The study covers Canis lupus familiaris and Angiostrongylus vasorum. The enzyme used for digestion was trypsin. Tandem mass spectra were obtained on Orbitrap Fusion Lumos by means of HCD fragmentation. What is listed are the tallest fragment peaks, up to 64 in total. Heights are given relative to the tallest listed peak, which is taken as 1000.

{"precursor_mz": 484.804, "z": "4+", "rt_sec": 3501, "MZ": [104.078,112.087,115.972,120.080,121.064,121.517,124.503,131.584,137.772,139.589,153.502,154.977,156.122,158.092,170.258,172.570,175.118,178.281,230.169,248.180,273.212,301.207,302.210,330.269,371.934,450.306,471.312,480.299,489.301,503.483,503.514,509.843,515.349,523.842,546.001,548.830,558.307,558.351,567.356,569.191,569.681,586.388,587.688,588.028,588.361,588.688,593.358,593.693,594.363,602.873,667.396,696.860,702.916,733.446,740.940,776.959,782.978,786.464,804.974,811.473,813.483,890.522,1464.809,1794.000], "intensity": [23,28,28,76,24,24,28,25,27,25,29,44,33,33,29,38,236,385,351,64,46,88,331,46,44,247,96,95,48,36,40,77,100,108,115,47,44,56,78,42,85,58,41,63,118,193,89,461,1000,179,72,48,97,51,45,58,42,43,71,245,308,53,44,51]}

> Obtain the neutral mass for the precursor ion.
The value is 1935.187 Da, the product of (m/z − 1.00728) and 4.

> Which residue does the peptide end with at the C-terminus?
R = arginine.

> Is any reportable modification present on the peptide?
Yes: a TMT 6/10/11-plex tag on the N-terminus, a TMT 6/10/11-plex tag on K5 and a TMT 6/10/11-plex tag on K11.

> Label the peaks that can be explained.
112.087 [Imm-R-NH3], 120.080 [Imm-F], 158.092 [y1-NH3+], 175.118 [y1+], 230.169 [intact tag], 273.212 [a1+], 301.207 [b1+], 302.210 [y3++], 450.306 [b5++], 471.312 [b3+], 480.299 [prec-H2O++++], 489.301 [y9+++], 515.349 [y2-NH3+], 523.842 [b6++], 546.001 [y11+++], 558.351 [b7-H2O++], 567.356 [b7++], 586.388 [y3-NH3+], 588.028 [b11+++], 588.361 [b11+++ isotope], 594.363 [b8-NH3++], 602.873 [b8++], 667.396 [b9++], 702.916 [b10++], 733.446 [y9++], 782.978 [y10++], 786.464 [y5-NH3+], 890.522 [y6+]

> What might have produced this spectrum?
1. (tmt)-AAVAK(tmt)FSAEAK(tmt)R: almost certain, 99%

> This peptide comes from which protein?
DUF148 domain-containing protein (ACOC_LOCUS7775, A0A0R3PQU4, Angiostrongylus costaricensis), residues 94 to 105.

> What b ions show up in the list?
b1, b3, b5, b6, b7, b8, b9, b10 and b11.

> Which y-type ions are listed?
y1, y3, y6, y9, y10 and y11.